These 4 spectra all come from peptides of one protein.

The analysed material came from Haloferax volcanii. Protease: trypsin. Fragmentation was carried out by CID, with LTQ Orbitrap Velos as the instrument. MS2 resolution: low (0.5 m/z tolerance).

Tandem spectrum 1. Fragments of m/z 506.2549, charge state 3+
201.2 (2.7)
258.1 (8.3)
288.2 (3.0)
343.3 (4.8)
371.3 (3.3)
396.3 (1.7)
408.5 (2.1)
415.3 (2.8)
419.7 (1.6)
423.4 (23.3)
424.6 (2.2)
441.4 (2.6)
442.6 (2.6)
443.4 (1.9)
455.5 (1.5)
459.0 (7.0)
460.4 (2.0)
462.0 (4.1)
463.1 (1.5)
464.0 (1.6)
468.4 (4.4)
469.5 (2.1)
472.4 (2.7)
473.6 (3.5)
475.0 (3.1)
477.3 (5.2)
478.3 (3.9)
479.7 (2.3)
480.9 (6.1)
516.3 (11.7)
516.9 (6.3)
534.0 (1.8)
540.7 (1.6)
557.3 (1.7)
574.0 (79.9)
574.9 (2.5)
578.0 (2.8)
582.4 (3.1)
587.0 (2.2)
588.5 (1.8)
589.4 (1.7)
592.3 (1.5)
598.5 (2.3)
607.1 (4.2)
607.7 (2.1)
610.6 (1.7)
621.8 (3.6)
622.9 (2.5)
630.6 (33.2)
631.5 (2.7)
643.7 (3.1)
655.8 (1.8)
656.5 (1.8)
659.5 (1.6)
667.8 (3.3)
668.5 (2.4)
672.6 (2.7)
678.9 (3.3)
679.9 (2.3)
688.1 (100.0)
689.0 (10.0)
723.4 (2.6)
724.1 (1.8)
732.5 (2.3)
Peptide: AADIDADPAAFRQR 99%
Peak assignments:
201.2 (2.7) "n/a"
258.1 (8.3) "b3"
288.2 (3.0) "n/a"
343.3 (4.8) "n/a"
371.3 (3.3) "b4"
396.3 (1.7) "n/a"
408.5 (2.1) "n/a"
415.3 (2.8) "n/a"
419.7 (1.6) "n/a"
423.4 (23.3) "y7++"
424.6 (2.2) "n/a"
441.4 (2.6) "n/a"
442.6 (2.6) "n/a"
443.4 (1.9) "n/a"
455.5 (1.5) "n/a"
459.0 (7.0) "n/a"
460.4 (2.0) "n/a"
462.0 (4.1) "n/a"
463.1 (1.5) "n/a"
464.0 (1.6) "n/a"
468.4 (4.4) "n/a"
469.5 (2.1) "n/a"
472.4 (2.7) "n/a"
473.6 (3.5) "n/a"
475.0 (3.1) "n/a"
477.3 (5.2) "n/a"
478.3 (3.9) "n/a"
479.7 (2.3) "n/a"
480.9 (6.1) "n/a"
516.3 (11.7) "y9++"
516.9 (6.3) "n/a"
534.0 (1.8) "n/a"
540.7 (1.6) "n/a"
557.3 (1.7) "n/a"
574.0 (79.9) "y10++"
574.9 (2.5) "n/a"
578.0 (2.8) "n/a"
582.4 (3.1) "n/a"
587.0 (2.2) "n/a"
588.5 (1.8) "n/a"
589.4 (1.7) "n/a"
592.3 (1.5) "n/a"
598.5 (2.3) "n/a"
607.1 (4.2) "n/a"
607.7 (2.1) "n/a"
610.6 (1.7) "n/a"
621.8 (3.6) "n/a"
622.9 (2.5) "n/a"
630.6 (33.2) "y11++"
631.5 (2.7) "n/a"
643.7 (3.1) "n/a"
655.8 (1.8) "n/a"
656.5 (1.8) "n/a"
659.5 (1.6) "n/a"
667.8 (3.3) "n/a"
668.5 (2.4) "n/a"
672.6 (2.7) "n/a"
678.9 (3.3) "n/a"
679.9 (2.3) "n/a"
688.1 (100.0) "y12++"
689.0 (10.0) "n/a"
723.4 (2.6) "y13++"
724.1 (1.8) "n/a"
732.5 (2.3) "n/a"

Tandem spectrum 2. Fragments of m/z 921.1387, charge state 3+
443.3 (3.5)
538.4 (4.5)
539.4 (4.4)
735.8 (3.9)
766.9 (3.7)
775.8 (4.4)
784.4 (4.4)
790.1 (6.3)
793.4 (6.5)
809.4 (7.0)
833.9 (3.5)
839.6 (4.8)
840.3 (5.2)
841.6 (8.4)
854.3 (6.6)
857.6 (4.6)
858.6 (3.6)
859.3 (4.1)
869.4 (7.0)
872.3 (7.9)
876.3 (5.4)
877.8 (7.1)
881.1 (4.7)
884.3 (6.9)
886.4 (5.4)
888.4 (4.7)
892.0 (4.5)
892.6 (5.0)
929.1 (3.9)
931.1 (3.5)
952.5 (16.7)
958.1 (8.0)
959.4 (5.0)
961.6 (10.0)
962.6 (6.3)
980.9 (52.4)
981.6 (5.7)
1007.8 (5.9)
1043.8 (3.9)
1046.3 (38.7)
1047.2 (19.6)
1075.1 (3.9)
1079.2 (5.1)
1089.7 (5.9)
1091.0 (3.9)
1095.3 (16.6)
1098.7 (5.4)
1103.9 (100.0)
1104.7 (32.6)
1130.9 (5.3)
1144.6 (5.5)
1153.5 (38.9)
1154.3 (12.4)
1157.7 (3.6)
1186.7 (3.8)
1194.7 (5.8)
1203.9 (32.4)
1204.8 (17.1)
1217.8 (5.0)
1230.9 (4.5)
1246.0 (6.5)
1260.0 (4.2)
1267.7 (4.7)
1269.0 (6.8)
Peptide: LGGQTVDMGPVESSSVKKGETLADTVR 99%
Peak assignments:
443.3 (3.5) "n/a"
538.4 (4.5) "n/a"
539.4 (4.4) "n/a"
735.8 (3.9) "n/a"
766.9 (3.7) "n/a"
775.8 (4.4) "n/a"
784.4 (4.4) "b8-H2O"
790.1 (6.3) "n/a"
793.4 (6.5) "n/a"
809.4 (7.0) "n/a"
833.9 (3.5) "n/a"
839.6 (4.8) "n/a"
840.3 (5.2) "n/a"
841.6 (8.4) "b9-H2O"
854.3 (6.6) "n/a"
857.6 (4.6) "n/a"
858.6 (3.6) "n/a"
859.3 (4.1) "b9"
869.4 (7.0) "n/a"
872.3 (7.9) "n/a"
876.3 (5.4) "n/a"
877.8 (7.1) "n/a"
881.1 (4.7) "n/a"
884.3 (6.9) "n/a"
886.4 (5.4) "y8-H2O"
888.4 (4.7) "n/a"
892.0 (4.5) "n/a"
892.6 (5.0) "n/a"
929.1 (3.9) "n/a"
931.1 (3.5) "n/a"
952.5 (16.7) "y18++"
958.1 (8.0) "n/a"
959.4 (5.0) "n/a"
961.6 (10.0) "y9"
962.6 (6.3) "y9 iso1"
980.9 (52.4) "y19++"
981.6 (5.7) "n/a"
1007.8 (5.9) "n/a"
1043.8 (3.9) "n/a"
1046.3 (38.7) "y20++"
1047.2 (19.6) "n/a"
1075.1 (3.9) "n/a"
1079.2 (5.1) "n/a"
1089.7 (5.9) "y10"
1091.0 (3.9) "n/a"
1095.3 (16.6) "n/a"
1098.7 (5.4) "n/a"
1103.9 (100.0) "y21++"
1104.7 (32.6) "n/a"
1130.9 (5.3) "n/a"
1144.6 (5.5) "n/a"
1153.5 (38.9) "y22++"
1154.3 (12.4) "n/a"
1157.7 (3.6) "n/a"
1186.7 (3.8) "n/a"
1194.7 (5.8) "n/a"
1203.9 (32.4) "y23++"
1204.8 (17.1) "n/a"
1217.8 (5.0) "y11"
1230.9 (4.5) "n/a"
1246.0 (6.5) "n/a"
1260.0 (4.2) "n/a"
1267.7 (4.7) "y24++"
1269.0 (6.8) "n/a"

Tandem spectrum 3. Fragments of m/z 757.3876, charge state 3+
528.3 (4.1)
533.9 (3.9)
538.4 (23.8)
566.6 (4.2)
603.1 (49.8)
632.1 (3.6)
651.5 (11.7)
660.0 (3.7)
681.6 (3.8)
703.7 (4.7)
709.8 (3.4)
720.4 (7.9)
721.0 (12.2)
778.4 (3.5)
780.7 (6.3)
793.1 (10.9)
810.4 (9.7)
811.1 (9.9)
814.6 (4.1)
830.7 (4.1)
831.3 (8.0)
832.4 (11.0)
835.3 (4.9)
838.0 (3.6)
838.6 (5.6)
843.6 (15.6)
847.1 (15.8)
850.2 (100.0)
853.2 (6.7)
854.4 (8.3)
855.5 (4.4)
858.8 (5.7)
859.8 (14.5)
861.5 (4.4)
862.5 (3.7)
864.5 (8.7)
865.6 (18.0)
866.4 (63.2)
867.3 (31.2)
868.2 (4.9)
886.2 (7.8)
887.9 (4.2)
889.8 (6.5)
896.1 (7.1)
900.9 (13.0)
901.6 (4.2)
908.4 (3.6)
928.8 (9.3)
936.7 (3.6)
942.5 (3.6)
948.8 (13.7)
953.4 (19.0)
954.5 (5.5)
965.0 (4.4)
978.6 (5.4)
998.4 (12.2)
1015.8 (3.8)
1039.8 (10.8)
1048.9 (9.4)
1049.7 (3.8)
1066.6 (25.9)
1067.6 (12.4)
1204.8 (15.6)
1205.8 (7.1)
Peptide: EHTELDEVLPELDVLYVTR 99%
Peak assignments:
528.3 (4.1) "n/a"
533.9 (3.9) "b9++"
538.4 (23.8) "y4"
566.6 (4.2) "n/a"
603.1 (49.8) "y10++"
632.1 (3.6) "n/a"
651.5 (11.7) "y5"
660.0 (3.7) "n/a"
681.6 (3.8) "n/a"
703.7 (4.7) "n/a"
709.8 (3.4) "n/a"
720.4 (7.9) "n/a"
721.0 (12.2) "n/a"
778.4 (3.5) "n/a"
780.7 (6.3) "n/a"
793.1 (10.9) "n/a"
810.4 (9.7) "b14++"
811.1 (9.9) "n/a"
814.6 (4.1) "n/a"
830.7 (4.1) "n/a"
831.3 (8.0) "n/a"
832.4 (11.0) "n/a"
835.3 (4.9) "n/a"
838.0 (3.6) "n/a"
838.6 (5.6) "n/a"
843.6 (15.6) "n/a"
847.1 (15.8) "n/a"
850.2 (100.0) "n/a"
853.2 (6.7) "n/a"
854.4 (8.3) "b7"
855.5 (4.4) "b7 iso1"
858.8 (5.7) "n/a"
859.8 (14.5) "n/a"
861.5 (4.4) "n/a"
862.5 (3.7) "n/a"
864.5 (8.7) "n/a"
865.6 (18.0) "y7"
866.4 (63.2) "n/a"
867.3 (31.2) "n/a"
868.2 (4.9) "n/a"
886.2 (7.8) "n/a"
887.9 (4.2) "n/a"
889.8 (6.5) "n/a"
896.1 (7.1) "n/a"
900.9 (13.0) "n/a"
901.6 (4.2) "n/a"
908.4 (3.6) "n/a"
928.8 (9.3) "n/a"
936.7 (3.6) "n/a"
942.5 (3.6) "n/a"
948.8 (13.7) "b16++"
953.4 (19.0) "b8"
954.5 (5.5) "b8 iso1"
965.0 (4.4) "n/a"
978.6 (5.4) "y8"
998.4 (12.2) "b17++"
1015.8 (3.8) "n/a"
1039.8 (10.8) "b18-H2O++"
1048.9 (9.4) "b18++"
1049.7 (3.8) "n/a"
1066.6 (25.9) "b9"
1067.6 (12.4) "b9 iso1"
1204.8 (15.6) "y10"
1205.8 (7.1) "y10 iso1"

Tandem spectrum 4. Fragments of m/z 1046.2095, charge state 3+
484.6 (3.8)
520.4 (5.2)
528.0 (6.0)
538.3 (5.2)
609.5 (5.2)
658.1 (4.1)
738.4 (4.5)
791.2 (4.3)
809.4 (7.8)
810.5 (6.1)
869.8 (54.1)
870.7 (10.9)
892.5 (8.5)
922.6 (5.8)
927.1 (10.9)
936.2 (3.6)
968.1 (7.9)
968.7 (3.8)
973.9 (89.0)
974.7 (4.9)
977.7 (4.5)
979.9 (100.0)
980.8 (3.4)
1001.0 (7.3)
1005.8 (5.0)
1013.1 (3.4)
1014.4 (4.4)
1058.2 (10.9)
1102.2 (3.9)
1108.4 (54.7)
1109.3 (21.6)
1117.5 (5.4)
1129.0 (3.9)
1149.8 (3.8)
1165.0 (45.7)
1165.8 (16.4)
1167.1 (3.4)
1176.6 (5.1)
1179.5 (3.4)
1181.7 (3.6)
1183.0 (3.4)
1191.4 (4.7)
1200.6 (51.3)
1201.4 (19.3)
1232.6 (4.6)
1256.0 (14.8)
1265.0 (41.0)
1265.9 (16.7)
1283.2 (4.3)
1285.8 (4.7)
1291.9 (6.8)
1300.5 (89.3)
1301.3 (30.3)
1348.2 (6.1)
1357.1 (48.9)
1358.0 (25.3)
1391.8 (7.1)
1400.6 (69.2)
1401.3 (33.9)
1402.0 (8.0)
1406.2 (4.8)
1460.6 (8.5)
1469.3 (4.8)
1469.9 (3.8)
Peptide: TVHSLAEALTNFDASQHFISPESLRLPR 99%
Peak assignments:
484.6 (3.8) "n/a"
520.4 (5.2) "b5-H2O"
528.0 (6.0) "y9++"
538.3 (5.2) "b5"
609.5 (5.2) "b6"
658.1 (4.1) "n/a"
738.4 (4.5) "b7"
791.2 (4.3) "n/a"
809.4 (7.8) "b8"
810.5 (6.1) "n/a"
869.8 (54.1) "y15++"
870.7 (10.9) "n/a"
892.5 (8.5) "n/a"
922.6 (5.8) "b9"
927.1 (10.9) "y16++"
936.2 (3.6) "n/a"
968.1 (7.9) "n/a"
968.7 (3.8) "n/a"
973.9 (89.0) "n/a"
974.7 (4.9) "n/a"
977.7 (4.5) "n/a"
979.9 (100.0) "y26+++"
980.8 (3.4) "n/a"
1001.0 (7.3) "n/a"
1005.8 (5.0) "n/a"
1013.1 (3.4) "n/a"
1014.4 (4.4) "n/a"
1058.2 (10.9) "n/a"
1102.2 (3.9) "n/a"
1108.4 (54.7) "y19++"
1109.3 (21.6) "n/a"
1117.5 (5.4) "n/a"
1129.0 (3.9) "n/a"
1149.8 (3.8) "y10-H2O"
1165.0 (45.7) "y20++"
1165.8 (16.4) "n/a"
1167.1 (3.4) "n/a"
1176.6 (5.1) "n/a"
1179.5 (3.4) "n/a"
1181.7 (3.6) "n/a"
1183.0 (3.4) "n/a"
1191.4 (4.7) "n/a"
1200.6 (51.3) "y21++"
1201.4 (19.3) "n/a"
1232.6 (4.6) "n/a"
1256.0 (14.8) "y22-H2O++ or y22-NH3++"
1265.0 (41.0) "y22++"
1265.9 (16.7) "n/a"
1283.2 (4.3) "n/a"
1285.8 (4.7) "n/a"
1291.9 (6.8) "n/a"
1300.5 (89.3) "y23++"
1301.3 (30.3) "n/a"
1348.2 (6.1) "n/a"
1357.1 (48.9) "y24++"
1358.0 (25.3) "n/a"
1391.8 (7.1) "n/a"
1400.6 (69.2) "y25++"
1401.3 (33.9) "n/a"
1402.0 (8.0) "n/a"
1406.2 (4.8) "n/a"
1460.6 (8.5) "n/a"
1469.3 (4.8) "n/a"
1469.9 (3.8) "n/a"

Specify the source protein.
Aspartate carbamoyltransferase (pyrB, A0A558G866).

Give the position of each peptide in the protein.
AADIDADPAAFRQR (24-37), LGGQTVDMGPVESSSVKKGETLADTVR (65-91), TVHSLAEALTNFDASQHFISPESLRLPR (164-191), EHTELDEVLPELDVLYVTR (206-224).

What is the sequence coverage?
The covered part amounts to 88 of 304 residues (29%).